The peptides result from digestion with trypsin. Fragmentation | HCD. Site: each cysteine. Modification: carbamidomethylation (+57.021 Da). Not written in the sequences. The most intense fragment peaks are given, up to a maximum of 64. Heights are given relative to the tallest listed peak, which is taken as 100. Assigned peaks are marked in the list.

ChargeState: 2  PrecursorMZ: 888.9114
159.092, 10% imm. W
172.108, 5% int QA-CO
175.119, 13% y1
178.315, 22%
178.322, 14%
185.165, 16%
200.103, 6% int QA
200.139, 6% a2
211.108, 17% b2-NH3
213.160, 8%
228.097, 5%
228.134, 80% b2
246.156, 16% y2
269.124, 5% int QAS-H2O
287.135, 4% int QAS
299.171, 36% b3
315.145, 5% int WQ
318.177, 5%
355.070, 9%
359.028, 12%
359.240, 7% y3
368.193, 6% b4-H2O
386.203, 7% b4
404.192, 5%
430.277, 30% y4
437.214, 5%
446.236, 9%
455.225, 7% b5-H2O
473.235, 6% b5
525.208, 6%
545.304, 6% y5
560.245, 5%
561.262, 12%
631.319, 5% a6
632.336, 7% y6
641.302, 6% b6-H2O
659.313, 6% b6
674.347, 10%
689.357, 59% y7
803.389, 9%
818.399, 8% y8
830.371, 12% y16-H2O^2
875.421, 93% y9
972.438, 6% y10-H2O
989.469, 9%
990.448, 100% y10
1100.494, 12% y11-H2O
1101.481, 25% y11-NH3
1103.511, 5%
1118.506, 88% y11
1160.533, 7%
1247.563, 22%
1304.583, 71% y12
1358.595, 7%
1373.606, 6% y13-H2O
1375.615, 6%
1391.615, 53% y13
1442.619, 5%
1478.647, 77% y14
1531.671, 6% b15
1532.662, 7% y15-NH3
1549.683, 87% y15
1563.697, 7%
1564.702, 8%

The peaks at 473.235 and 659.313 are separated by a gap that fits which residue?
The gap is 186.078, which matches tryptophan (W), residue mass 186.079.

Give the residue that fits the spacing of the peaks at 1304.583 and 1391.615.
Measured gap 87.032 versus residue mass 87.032: a match to serine (S).

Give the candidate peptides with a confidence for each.
VQASSWQDGEGSDALAR - 99%

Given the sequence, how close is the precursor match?
The calculated m/z is 888.9110, so the error is +0.4 ppm.

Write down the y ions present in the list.
y1, y2, y3, y4, y5, y6, y7, y8, y9, y10, y11, y12, y13, y14 and y15.